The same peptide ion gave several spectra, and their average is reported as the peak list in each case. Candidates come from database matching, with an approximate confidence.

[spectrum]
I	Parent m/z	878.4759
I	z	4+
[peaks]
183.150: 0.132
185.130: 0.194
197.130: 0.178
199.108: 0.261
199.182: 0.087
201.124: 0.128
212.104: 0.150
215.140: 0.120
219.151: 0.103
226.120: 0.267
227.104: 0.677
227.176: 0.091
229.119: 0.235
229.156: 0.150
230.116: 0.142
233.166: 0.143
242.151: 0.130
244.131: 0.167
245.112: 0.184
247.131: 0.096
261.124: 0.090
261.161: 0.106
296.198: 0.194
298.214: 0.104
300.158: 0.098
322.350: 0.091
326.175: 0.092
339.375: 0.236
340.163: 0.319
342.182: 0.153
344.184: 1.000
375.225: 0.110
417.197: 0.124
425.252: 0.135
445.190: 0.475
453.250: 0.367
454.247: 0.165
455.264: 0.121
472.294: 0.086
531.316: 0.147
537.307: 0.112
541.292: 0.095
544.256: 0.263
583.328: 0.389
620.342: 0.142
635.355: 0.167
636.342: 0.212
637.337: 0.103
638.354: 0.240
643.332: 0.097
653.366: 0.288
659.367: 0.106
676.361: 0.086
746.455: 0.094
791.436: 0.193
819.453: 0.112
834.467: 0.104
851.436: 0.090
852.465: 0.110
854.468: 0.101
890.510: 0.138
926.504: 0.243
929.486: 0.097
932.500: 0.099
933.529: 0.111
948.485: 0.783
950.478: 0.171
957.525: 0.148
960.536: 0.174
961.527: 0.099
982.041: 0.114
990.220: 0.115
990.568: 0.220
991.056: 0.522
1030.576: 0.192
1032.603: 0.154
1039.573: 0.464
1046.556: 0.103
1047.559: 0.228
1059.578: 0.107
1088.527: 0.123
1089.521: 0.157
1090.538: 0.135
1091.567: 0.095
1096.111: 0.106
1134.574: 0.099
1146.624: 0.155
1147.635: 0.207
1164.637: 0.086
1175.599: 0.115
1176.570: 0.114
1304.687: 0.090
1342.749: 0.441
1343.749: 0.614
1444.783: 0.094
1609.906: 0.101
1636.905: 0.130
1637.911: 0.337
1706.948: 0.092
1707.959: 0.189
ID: Q[Gln->pyro-Glu]WFVVGELLQHLPPEDRITPIVGMLQGVVEK
Conf.: 99%
Close rivals: nothing close
Chemical formula: C163H256N40O44S; Matched intensity: 20%; From protein: Ribosomal RNA large subunit methyltransferase M (rlmM, P0ADR6); Protein's organism: Escherichia coli
Ion assignments: 375.23 y3 | 417.20 a3 | 445.19 b3 | 531.32 y5 | 544.26 b4 | 635.36 y12 2+ | 643.33 b5 | 659.37 y6 | 819.45 y22 3+ | 933.53 y17-H2O 2+ | 960.54 y9 | 961.53 y9 isotope | 982.04 y18-H2O 2+ | 991.06 y18 2+ | 1030.58 y19-H2O 2+ | 1039.57 y19 2+ | 1059.58 y10 | 1096.11 y20 2+ | 1164.64 y21 2+ | 1304.69 b23 2+ | 1609.91 b14-H2O

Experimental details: The sample was sourced from Escherichia coli. Fragmentation used: HCD.